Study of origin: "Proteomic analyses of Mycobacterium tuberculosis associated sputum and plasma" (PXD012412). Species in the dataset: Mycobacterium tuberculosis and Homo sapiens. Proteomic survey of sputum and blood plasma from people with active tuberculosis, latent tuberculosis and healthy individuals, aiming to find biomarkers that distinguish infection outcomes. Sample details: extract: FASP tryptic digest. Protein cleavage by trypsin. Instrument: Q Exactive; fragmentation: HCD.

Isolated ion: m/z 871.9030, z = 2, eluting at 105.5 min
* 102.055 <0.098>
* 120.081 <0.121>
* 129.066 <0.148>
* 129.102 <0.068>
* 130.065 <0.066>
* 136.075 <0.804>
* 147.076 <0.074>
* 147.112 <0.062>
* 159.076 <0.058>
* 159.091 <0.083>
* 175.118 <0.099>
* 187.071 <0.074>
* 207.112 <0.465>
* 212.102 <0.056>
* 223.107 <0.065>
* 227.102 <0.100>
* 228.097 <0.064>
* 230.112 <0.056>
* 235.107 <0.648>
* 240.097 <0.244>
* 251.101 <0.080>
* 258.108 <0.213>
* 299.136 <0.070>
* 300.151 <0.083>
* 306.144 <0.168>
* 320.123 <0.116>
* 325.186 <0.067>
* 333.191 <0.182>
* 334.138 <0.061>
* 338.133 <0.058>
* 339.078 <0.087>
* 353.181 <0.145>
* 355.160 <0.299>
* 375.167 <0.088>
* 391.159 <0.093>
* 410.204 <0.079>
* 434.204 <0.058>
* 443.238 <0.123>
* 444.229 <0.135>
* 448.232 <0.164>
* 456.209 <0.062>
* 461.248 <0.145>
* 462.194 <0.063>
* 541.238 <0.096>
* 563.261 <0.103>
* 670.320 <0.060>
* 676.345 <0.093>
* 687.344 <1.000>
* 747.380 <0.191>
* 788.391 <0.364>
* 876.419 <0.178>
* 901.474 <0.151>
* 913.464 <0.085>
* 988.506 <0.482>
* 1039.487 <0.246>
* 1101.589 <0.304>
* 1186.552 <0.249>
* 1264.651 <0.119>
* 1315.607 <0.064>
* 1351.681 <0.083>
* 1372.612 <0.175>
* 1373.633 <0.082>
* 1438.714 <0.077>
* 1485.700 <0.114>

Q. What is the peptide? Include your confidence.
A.
- EQLGEFYEALDC(cam)LR (high, 99%)

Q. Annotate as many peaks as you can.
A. a(1) = 102.055, imm. F = 120.081, imm. Y = 136.075, y(1) = 175.118, a(2) = 230.112, b(2)-H2O = 240.097, b(2) = 258.108, GEF internal = 334.138, b(3)-H2O = 353.181, b(4)-H2O = 410.204, y(3) = 448.232, y(4) = 563.261, y(5) = 676.345, y(6) = 747.380, y(7) = 876.419, y(8) = 1039.487, y(9) = 1186.552, y(10) = 1315.607, y(11) = 1372.612, y(12) = 1485.700
Looks chimeric with: YAASSYLSLTPEQWK, 2+, precursor 872.43. Ions: y(1) = 147.112, b(2) = 235.107, b(3) = 306.144, y(2) = 333.191, y(3) = 461.248, y(5) = 687.344, y(6) = 788.391, y(7) = 901.474, y(8) = 988.506, y(9) = 1101.589, y(10) = 1264.651, y(11) = 1351.681, y(12) = 1438.714